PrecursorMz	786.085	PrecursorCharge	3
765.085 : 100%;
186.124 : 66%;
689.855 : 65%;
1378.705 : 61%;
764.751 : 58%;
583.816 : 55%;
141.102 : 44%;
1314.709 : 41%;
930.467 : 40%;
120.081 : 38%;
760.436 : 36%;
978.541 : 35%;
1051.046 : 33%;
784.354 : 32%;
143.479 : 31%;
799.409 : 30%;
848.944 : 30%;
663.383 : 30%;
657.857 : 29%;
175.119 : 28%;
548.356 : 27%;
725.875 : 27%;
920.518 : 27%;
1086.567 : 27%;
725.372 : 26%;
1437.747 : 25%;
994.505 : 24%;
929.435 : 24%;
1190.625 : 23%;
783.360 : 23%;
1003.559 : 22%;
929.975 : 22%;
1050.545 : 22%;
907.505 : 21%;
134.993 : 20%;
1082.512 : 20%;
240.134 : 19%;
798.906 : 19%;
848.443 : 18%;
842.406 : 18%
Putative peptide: K(cam)AIQYVFAPDVM(ox)EKDFLLR (0.80); (cam)-KAIQYVFAPDVM(ox)EKDFLLR (0.05)
From protein: Condensin complex subunit 1 (dpy-28, Q9U2M1)
Protein's organism: Caenorhabditis elegans
Explained peaks, assuming the first: b2-H2O++ = 120.081; y1 = 175.119; b2-NH3 = 240.134; y4 = 548.356; y9++ = 583.816; y11-CH4SO++ = 657.857; y5 = 663.383; y11++ = 689.855; y12++ = 725.372; y12++ M+1 = 725.875; b6 = 760.436; parent-CH4SO+++ = 764.751; parent-CH4SO+++ M+1 = 765.085; y13++ = 798.906; y13++ M+1 = 799.409; y14++ = 848.443; y14++ M+1 = 848.944; b7 = 907.505; y7 = 920.518; y15++ = 929.975; b8 = 978.541; y8-CH4SO = 1003.559; y17++ = 1050.545; y17++ M+1 = 1051.046; b10 = 1190.625; y11-CH4SO = 1314.709; y11 = 1378.705

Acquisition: The sample was prepared from Caenorhabditis elegans. Conditions of this sample: treatment: BS3 cross-linking; dose: 0.5 mM BS3; extract: in-gel trypsin digest of cross-linked bands. Digestion: trypsin. Instrument = Orbitrap Ascend.